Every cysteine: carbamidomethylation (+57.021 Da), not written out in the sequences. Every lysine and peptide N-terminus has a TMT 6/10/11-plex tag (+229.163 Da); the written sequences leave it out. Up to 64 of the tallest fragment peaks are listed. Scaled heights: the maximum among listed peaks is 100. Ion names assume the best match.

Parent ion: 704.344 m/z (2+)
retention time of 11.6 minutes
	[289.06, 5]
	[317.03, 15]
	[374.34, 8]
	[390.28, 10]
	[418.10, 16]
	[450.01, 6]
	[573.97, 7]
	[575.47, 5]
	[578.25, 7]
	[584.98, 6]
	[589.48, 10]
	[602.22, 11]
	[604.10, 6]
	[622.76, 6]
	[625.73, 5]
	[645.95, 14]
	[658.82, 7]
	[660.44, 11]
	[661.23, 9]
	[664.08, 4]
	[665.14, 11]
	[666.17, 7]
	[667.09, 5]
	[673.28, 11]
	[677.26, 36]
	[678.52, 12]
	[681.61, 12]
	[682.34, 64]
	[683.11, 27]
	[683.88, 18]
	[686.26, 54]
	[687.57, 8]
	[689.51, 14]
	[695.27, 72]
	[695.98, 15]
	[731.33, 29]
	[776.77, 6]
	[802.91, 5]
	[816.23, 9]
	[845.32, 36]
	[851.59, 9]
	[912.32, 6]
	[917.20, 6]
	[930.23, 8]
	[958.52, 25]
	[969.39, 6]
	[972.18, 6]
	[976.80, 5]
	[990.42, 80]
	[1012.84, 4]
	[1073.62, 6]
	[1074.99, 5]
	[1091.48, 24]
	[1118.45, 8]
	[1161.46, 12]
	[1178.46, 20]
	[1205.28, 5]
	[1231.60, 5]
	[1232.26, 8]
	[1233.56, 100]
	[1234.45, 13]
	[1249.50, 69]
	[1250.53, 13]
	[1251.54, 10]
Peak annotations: 450.01 is y3, 677.26 is y5, 990.42 is y8, 1091.48 is y9, 317.03 is b1, 418.10 is b2, 602.22 is b4, 731.33 is b5, 845.32 is b6, 958.52 is b7, 1118.45 is b8, 1233.56 is b9, 289.06 is a1, 390.28 is a2, 695.27 is prec-H2O 2+, 1234.45 is b9 isotope
What it could be:
  STPSENLCDR (secure)
PTMs: only the fixed ones
Elemental formula: C53[13C]4H95N16[15N]O22S
Monoisotopic mass: 1406.6663 Da
Backbone bonds with an ion: 8 of 9
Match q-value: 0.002
Source protein: Anaerobic ribonucleoside-triphosphate reductase (nrdD, P28903)
Location: 543-552
Protein's organism: Escherichia coli
Specificity: one end was not made by the enzyme

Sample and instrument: Sampled organism(s): Escherichia coli. Sample conditions: strain: DH5-alpha; material: cell lysate digest; medium: LB broth. Digestion protease: trypsin. Which instrument and fragmentation? Orbitrap Fusion and CID. Low-resolution MS/MS; allow 0.5 m/z on fragment masses.